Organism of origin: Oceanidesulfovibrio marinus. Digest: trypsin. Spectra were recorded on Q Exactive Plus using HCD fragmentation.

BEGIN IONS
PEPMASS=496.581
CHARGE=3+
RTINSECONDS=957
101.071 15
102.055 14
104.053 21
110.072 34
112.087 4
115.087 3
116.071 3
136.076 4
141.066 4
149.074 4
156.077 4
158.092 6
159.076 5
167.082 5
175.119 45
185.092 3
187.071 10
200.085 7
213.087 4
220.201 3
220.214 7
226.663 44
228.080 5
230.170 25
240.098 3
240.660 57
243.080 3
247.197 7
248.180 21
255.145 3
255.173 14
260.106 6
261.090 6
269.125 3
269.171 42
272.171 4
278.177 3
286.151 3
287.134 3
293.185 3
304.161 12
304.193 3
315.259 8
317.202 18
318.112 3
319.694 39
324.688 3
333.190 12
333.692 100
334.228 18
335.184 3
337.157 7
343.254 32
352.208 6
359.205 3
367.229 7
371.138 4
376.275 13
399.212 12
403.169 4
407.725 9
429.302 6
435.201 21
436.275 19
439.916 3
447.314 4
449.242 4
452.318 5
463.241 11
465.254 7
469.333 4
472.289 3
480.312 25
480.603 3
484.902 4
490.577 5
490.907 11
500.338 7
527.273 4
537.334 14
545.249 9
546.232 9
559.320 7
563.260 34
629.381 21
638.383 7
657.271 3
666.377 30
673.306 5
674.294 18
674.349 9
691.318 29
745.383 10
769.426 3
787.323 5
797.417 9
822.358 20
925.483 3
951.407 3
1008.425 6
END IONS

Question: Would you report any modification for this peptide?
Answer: Yes. Present: a TMT 6/10/11-plex tag on the N-terminus.

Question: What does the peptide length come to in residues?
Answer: Peptide length = 10 residues.

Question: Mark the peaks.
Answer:
ion	m/z
y1	175.119
y2	304.161
y3	435.201
y4	563.260
y5	691.318
y6	822.358
y7	951.407
y8	1008.425
b1	343.254
b2	480.312
b2++	240.660
b3	537.334
b3++	269.171
b4	666.377
b4++	333.692
b5	797.417
b5++	399.212
b6	925.483
b6++	463.241
b7++	527.273
y1-NH3	158.092
y2-H2O	286.151
y2-NH3	287.134
y4-H2O	545.249
y4-NH3	546.232
y5-H2O	673.306
y5-NH3	674.294
y5-H2O++	337.157
y6-NH3++	403.169
b4-H2O++	324.688
a1	315.259
a2	452.318
a4	638.383
a5	769.426
p-H2O+++	490.577
p-NH3+++	490.907
internal GE-CO	159.076
internal GE	187.071
internal EM-H2O	243.080
internal MQ	260.106
internal EM	261.090
internal GEM	318.112
immonium Q	101.071
immonium E	102.055
immonium M	104.053
immonium H	110.072
immonium R-NH3	112.087
tag ion	230.170

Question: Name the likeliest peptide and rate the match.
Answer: (tmt)-LHGEMQQMER, probability 99%